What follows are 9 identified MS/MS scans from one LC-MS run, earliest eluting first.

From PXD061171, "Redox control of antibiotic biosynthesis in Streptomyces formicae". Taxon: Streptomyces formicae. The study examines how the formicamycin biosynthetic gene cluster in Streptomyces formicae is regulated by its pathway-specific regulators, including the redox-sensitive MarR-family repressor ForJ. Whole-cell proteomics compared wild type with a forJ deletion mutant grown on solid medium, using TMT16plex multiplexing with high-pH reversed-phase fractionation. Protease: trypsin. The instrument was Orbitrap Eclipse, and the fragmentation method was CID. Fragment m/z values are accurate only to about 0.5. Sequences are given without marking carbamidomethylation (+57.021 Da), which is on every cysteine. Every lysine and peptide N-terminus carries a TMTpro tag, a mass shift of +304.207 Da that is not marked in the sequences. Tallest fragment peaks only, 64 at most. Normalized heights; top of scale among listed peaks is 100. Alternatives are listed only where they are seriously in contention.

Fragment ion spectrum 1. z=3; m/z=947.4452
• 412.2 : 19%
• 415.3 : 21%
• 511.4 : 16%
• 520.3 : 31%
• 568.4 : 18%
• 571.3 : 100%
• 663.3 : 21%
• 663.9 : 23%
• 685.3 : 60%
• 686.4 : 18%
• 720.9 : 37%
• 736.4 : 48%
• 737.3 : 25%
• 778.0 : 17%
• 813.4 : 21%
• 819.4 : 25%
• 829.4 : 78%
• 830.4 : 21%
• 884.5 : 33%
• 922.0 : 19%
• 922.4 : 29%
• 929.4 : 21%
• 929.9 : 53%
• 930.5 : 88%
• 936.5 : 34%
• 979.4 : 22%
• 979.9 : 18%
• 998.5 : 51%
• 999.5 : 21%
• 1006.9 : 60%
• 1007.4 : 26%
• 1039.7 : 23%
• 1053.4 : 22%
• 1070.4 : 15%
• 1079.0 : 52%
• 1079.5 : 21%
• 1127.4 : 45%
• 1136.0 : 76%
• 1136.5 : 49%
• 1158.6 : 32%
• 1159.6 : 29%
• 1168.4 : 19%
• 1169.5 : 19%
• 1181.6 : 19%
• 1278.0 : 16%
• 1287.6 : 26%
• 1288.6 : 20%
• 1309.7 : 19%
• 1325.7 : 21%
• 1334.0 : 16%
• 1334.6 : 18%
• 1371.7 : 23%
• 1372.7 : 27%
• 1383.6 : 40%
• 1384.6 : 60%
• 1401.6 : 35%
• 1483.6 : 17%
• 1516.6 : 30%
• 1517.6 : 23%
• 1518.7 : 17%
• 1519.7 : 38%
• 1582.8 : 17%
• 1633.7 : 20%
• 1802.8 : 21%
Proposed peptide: VSHSNPLGNDNNCENAQNPGELR
P(correct): 0.99
Other contenders: none
Fragment annotation:
571.3,y5
685.3,y6
813.4,y7
884.5,y8
998.5,y9
1127.4,y10
1287.6,y11
1401.6,y12
1006.9,y18^2
829.4,b5
415.3,b5^2
1039.7,b7
520.3,b7^2
1325.7,b10
663.3,b10^2
922.4,b14^2
979.4,b15^2
1079.0,b17^2
1136.0,b18^2
1334.0,b22^2
1079.5,b8-17
686.4,y6 13C
830.4,b5 13C
999.5,y9 13C
1288.6,y11 13C

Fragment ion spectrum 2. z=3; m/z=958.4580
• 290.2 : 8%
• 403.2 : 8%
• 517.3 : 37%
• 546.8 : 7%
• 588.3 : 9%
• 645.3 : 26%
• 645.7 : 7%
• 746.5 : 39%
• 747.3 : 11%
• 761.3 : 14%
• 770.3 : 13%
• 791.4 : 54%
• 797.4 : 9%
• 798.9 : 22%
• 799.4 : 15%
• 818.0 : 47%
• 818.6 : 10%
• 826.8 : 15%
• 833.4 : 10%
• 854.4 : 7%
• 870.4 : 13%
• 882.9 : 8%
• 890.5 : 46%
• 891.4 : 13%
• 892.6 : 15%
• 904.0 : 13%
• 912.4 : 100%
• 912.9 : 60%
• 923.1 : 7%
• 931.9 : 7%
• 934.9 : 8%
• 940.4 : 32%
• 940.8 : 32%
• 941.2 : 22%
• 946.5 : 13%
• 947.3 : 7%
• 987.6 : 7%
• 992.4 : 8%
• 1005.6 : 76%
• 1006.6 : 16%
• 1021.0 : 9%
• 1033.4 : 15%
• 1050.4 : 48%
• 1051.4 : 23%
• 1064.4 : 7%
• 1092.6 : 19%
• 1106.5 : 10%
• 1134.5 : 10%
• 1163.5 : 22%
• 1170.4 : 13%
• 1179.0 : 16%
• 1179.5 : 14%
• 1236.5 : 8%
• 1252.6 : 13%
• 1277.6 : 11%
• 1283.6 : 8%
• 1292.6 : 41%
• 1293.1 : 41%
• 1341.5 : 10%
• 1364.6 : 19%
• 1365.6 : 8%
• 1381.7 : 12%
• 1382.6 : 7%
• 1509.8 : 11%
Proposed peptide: GTNTITLSCEQSNLCGSTGANIDR
P(correct): 0.99
Other contenders: none
Fragment annotation:
290.2,y2
403.2,y3
517.3,y4
588.3,y5
645.3,y6
746.5,y7
833.4,y8
890.5,y9
1050.4,y10
1163.5,y11
1277.6,y12
1364.6,y13
934.9,y17^2
791.4,b5
892.6,b6
1005.6,b7
1092.6,b8
546.8,b8^2
1252.6,b9
1381.7,b10
1509.8,b11
798.9,b12^2
912.4,b14^2
992.4,b15^2
1021.0,b16^2
1064.4,b17^2
1179.0,b20^2
1236.5,b21^2
1293.1,b22^2
987.6,b7-18
1134.5,b19-18^2
1283.6,b22-18^2
747.3,y7 13C
1006.6,b7 13C
1051.4,y10 13C
1365.6,y13 13C
1382.6,b10 13C

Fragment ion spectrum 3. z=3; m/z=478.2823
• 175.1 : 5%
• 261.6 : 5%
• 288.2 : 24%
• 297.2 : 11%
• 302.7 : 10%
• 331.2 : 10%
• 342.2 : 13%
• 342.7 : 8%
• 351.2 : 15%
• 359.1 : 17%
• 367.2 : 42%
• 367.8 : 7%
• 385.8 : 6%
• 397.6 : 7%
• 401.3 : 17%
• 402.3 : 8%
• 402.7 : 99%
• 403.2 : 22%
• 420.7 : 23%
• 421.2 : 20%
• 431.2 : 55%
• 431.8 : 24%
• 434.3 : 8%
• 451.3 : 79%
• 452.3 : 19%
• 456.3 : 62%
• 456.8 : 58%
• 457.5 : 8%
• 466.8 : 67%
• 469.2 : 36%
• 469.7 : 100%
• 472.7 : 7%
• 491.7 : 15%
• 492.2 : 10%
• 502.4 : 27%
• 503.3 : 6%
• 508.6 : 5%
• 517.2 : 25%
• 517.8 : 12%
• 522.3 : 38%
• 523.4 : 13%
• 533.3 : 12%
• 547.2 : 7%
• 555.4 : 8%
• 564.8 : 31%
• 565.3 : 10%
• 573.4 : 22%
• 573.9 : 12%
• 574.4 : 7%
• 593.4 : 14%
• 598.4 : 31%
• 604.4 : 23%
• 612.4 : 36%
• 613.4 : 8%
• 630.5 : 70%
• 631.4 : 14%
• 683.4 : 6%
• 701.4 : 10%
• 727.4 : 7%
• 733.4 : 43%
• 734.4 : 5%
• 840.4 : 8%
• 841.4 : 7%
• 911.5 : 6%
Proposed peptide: SFAETAAK
P(correct): 0.85
Other contenders: none
Fragment annotation:
451.3,y1
522.3,y2
261.6,y2^2
593.4,y3
297.2,y3^2
840.4,b5
420.7,b5^2
911.5,b6
456.3,b6^2
491.7,b7^2
434.3,y1-17
452.3,y1 13C
523.4,y2 13C

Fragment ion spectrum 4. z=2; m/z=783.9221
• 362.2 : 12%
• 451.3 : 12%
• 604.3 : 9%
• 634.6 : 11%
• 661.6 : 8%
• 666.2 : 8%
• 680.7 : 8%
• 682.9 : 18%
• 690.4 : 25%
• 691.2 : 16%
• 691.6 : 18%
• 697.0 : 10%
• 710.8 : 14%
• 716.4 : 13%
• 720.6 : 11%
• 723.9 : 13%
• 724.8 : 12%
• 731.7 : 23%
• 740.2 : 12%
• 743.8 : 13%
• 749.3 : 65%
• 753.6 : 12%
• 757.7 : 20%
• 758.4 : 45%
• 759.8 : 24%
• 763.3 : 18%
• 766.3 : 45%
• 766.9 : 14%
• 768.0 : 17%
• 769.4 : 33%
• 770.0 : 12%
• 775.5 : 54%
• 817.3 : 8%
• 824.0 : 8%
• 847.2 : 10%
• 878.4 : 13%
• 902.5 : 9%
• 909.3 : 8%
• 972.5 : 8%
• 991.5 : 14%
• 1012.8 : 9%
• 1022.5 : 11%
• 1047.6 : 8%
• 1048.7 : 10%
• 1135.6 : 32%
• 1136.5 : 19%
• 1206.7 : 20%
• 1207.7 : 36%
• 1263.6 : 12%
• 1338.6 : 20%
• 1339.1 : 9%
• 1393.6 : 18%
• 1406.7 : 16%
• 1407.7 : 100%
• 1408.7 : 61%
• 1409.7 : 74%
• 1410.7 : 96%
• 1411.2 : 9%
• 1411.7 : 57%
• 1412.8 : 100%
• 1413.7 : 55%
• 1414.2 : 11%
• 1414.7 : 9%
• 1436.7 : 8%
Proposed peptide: GASGLVSCVAWR
P(correct): 0.90
Other contenders: none
Fragment annotation:
1047.6,y9
362.2,b1
690.4,b5
1135.6,b9
1206.7,b10
972.5,y8-18
1136.5,b9 13C

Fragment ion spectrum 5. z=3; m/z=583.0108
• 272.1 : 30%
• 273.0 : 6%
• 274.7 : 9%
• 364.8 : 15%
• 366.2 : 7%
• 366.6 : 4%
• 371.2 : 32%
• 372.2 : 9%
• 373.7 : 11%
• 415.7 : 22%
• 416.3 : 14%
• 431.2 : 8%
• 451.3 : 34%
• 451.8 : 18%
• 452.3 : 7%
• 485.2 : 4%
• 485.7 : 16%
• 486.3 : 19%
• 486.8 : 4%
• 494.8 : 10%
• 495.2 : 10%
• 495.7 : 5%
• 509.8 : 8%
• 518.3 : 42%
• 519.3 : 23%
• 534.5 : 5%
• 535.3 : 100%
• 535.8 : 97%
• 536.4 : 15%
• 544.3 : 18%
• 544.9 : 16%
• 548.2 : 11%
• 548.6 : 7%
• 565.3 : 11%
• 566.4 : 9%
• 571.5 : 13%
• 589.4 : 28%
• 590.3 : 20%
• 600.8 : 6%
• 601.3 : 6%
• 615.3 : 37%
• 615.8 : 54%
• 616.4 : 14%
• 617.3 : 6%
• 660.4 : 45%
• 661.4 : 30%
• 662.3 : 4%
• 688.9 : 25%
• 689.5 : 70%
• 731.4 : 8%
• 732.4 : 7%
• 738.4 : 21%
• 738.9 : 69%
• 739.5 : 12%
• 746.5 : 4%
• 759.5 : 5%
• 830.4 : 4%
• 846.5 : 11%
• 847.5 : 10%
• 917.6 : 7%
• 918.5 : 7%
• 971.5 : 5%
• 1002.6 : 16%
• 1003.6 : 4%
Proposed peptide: GGVVNVASVAAFVPR
P(correct): 0.99
Other contenders: none
Fragment annotation:
272.1,y2
371.2,y3
660.4,y6
759.5,y7
846.5,y8
917.6,y9
731.4,b5
830.4,b6
451.3,b7^2
494.8,b8^2
544.3,b9^2
688.9,b12^2
738.9,b13^2
535.3,b9-18^2
518.3,y4 or b3
589.4,y5 or a4
615.3,y12^2 or b11^2
372.2,y3 13C

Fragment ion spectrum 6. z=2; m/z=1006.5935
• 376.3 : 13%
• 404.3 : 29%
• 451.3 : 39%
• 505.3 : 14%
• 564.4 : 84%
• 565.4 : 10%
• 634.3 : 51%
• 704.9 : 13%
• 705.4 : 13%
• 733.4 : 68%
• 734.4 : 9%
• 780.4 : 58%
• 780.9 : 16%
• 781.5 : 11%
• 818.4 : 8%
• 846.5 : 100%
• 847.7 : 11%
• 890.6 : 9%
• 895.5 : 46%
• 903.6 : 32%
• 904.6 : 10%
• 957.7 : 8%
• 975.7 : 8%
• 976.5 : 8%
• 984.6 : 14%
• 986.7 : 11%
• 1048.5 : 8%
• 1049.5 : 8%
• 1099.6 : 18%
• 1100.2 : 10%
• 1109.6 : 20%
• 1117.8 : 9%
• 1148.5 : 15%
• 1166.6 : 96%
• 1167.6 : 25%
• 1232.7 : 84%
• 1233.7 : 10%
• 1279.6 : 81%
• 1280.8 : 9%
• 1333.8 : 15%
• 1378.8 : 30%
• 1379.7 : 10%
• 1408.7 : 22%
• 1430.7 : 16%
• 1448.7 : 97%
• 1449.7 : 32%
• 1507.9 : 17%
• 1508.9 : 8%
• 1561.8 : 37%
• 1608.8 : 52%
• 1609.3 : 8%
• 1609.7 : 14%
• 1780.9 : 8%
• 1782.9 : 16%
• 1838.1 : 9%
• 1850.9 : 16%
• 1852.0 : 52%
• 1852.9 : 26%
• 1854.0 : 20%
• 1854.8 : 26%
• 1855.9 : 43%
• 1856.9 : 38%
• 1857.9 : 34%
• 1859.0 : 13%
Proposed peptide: VTEVLGTLDTDLK
P(correct): 0.99
Other contenders: none
Fragment annotation:
451.3,y1
564.4,y2
780.4,y4
895.5,y5
1109.6,y7
1166.6,y8
1279.6,y9
1378.8,y10
1507.9,y11
1608.8,y12
404.3,b1
505.3,b2
634.3,b3
733.4,b4
846.5,b5
903.6,b6
1232.7,b9
1333.8,b10
1448.7,b11
1561.8,b12
1099.6,b8-18
1430.7,b11-18
376.3,a1
705.4,a4
818.4,a5
976.5,a7
565.4,y2 13C
734.4,b4 13C
847.7,b5 13C
904.6,b6 13C
1167.6,y8 13C
1233.7,b9 13C
1379.7,y10 13C
1449.7,b11 13C
1508.9,y11 13C

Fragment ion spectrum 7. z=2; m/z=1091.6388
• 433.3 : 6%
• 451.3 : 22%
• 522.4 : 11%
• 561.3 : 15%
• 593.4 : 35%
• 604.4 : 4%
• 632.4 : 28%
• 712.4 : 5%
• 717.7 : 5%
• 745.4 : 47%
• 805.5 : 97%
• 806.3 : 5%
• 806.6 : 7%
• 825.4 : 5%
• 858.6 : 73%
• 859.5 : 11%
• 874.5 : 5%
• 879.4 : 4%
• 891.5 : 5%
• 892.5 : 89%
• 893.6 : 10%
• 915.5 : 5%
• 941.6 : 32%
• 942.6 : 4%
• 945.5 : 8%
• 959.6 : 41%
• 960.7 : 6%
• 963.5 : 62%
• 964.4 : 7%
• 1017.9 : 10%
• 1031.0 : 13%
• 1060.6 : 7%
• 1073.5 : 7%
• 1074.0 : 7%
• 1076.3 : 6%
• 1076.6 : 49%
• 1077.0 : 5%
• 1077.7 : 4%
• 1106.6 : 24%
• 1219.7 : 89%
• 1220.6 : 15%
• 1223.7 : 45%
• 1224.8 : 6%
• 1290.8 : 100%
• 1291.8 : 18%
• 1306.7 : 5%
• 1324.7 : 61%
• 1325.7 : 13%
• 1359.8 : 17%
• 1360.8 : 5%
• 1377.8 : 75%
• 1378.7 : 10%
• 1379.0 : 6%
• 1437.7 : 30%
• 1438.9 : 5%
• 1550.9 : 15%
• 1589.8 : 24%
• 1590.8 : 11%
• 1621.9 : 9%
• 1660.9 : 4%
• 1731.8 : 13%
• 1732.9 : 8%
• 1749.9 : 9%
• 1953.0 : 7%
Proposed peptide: GAQALLTFLASPDAAK
P(correct): 0.99
Other contenders: none
Fragment annotation:
451.3,y1
522.4,y2
593.4,y3
805.5,y5
892.5,y6
963.5,y7
1076.6,y8
1223.7,y9
1324.7,y10
1437.7,y11
1550.9,y12
1621.9,y13
1749.9,y14
561.3,b3
632.4,b4
745.4,b5
858.6,b6
959.6,b7
1106.6,b8
1219.7,b9
1290.8,b10
1377.8,b11
1589.8,b13
1660.9,b14
1731.8,b15
874.5,y6-18
945.5,y7-18
1306.7,y10-18
941.6,b7-18
1359.8,b11-18
604.4,a4
806.3,y5 13C
859.5,b6 13C
893.6,y6 13C
960.7,b7 13C
964.4,y7 13C
1220.6,b9 13C
1224.8,y9 13C
1291.8,b10 13C
1325.7,y10 13C
1378.7,b11 13C
1438.9,y11 13C
1590.8,b13 13C

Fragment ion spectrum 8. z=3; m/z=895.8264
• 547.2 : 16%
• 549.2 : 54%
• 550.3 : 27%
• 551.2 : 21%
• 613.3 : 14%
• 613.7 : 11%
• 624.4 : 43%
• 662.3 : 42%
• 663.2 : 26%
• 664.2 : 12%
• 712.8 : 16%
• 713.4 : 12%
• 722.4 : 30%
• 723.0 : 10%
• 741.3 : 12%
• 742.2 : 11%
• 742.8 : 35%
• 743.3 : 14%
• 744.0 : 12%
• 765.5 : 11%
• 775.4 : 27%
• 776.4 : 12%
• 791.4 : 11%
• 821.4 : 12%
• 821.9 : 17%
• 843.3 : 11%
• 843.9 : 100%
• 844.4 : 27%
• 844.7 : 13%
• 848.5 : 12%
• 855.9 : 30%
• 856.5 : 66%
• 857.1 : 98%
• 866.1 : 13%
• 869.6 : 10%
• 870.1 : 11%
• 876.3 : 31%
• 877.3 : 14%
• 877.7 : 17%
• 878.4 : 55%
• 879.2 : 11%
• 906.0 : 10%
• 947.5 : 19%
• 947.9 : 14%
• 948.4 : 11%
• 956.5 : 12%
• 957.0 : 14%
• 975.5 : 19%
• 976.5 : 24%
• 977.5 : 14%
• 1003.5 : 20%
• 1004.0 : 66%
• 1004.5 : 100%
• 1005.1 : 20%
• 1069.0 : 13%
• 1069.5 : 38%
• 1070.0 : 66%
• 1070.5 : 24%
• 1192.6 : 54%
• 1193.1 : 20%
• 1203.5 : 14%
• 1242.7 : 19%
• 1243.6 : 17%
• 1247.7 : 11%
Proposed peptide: QNPGQLNSVQLNIVTLINMER
P(correct): 0.90
Other contenders: none
Fragment annotation:
549.2,y4
662.3,y5
775.4,y6
876.3,y7
975.5,y8
722.4,y12^2
1070.0,y19^2
547.2,b2
1242.7,b9
742.8,b11^2
856.5,b13^2
1069.5,b17^2
776.4,y6 13C
877.3,y7 13C
1243.6,b9 13C

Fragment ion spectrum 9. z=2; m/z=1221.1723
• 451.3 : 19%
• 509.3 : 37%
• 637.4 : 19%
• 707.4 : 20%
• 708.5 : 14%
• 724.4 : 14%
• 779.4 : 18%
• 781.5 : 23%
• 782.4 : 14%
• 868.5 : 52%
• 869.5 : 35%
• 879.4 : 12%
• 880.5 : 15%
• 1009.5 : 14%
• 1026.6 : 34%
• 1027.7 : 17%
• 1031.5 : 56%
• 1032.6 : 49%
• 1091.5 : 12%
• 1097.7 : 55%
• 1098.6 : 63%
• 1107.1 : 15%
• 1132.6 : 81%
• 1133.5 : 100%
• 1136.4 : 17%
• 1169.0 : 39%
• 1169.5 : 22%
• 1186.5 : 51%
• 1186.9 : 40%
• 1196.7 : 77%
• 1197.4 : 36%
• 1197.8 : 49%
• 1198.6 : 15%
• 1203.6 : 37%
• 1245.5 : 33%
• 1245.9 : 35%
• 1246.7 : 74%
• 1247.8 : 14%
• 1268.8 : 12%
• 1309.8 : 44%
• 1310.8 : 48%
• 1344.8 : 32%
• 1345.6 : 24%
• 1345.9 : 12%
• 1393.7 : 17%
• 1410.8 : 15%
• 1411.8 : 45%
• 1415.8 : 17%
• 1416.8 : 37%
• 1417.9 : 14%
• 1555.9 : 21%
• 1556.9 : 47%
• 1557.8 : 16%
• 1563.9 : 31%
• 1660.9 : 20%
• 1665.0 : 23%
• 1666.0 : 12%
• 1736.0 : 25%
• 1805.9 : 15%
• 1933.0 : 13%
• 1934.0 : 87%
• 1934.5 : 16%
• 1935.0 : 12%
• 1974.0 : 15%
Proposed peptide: GFPTATFAVLTYSGSWK
P(correct): 0.99
Other contenders: none
Fragment annotation:
451.3,y1
637.4,y2
724.4,y3
781.5,y4
868.5,y5
1031.5,y6
1132.6,y7
1245.9,y8
1344.8,y9
1415.8,y10
1933.0,y15
509.3,b2
707.4,b4
879.4,b6
1026.6,b7
1097.7,b8
1196.7,b9
1309.8,b10
1410.8,b11
1660.9,b13
1009.5,b7-17
1555.9,b12-18
782.4,y4 13C
869.5,y5 13C
1027.7,b7 13C
1345.6,y9 13C